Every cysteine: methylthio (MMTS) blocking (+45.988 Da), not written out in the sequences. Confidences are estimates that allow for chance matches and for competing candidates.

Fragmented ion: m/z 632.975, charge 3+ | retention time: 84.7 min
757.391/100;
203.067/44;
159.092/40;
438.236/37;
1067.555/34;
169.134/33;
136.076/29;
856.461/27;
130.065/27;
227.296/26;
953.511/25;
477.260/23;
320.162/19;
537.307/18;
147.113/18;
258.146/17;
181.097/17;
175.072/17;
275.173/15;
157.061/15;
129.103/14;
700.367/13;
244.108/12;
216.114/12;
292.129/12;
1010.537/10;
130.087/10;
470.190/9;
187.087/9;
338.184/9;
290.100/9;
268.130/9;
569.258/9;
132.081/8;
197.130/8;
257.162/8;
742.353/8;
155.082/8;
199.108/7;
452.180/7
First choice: SDSPTVGWGGPVGYVYQK
Probability: 0.99
Other possibilities: none close
Mods: none
Formula: C87H125N21O27
Calculated mass: 1895.9054 Da
Matched intensity: 85%
Bond coverage: 12 of 17
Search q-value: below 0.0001
Precursor neutral mass: 1895.903 Da
Order taken from the database: S1-D2, P4-W8
Labelled peaks:
m/z 129.103: y1-H2O
m/z 130.087: y1-NH3
m/z 136.076: Y immonium
m/z 147.113: y1
m/z 155.082: internal GP
m/z 159.092: W immonium
m/z 169.134: internal PV-CO
m/z 175.072: a2
m/z 181.097: internal PT-H2O
m/z 197.130: internal PV
m/z 199.108: internal PT
m/z 203.067: b2
m/z 216.114: internal GW-CO
m/z 244.108: internal GW
m/z 257.162: y2-H2O
m/z 258.146: y2-NH3
m/z 275.173: y2
m/z 290.100: b3
m/z 292.129: internal YQ
m/z 320.162: internal VGY
m/z 438.236: y3
m/z 470.190: b5-H2O
m/z 477.260: y8++
m/z 537.307: y4
m/z 569.258: b6-H2O
m/z 700.367: y5
m/z 757.391: y6
m/z 856.461: y7
m/z 953.511: y8
m/z 1010.537: y9
m/z 1067.555: y10

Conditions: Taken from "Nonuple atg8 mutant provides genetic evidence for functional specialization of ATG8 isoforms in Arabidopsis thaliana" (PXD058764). Species of origin: Arabidopsis thaliana. Sample details: strain: Col-0; material: seedlings, 7-day-old; extract: streptavidin pull-down of biotinylated proteins, on-bead trypsin digest. enzyme=trypsin. Instrument: Orbitrap Exploris 480; fragmentation: HCD.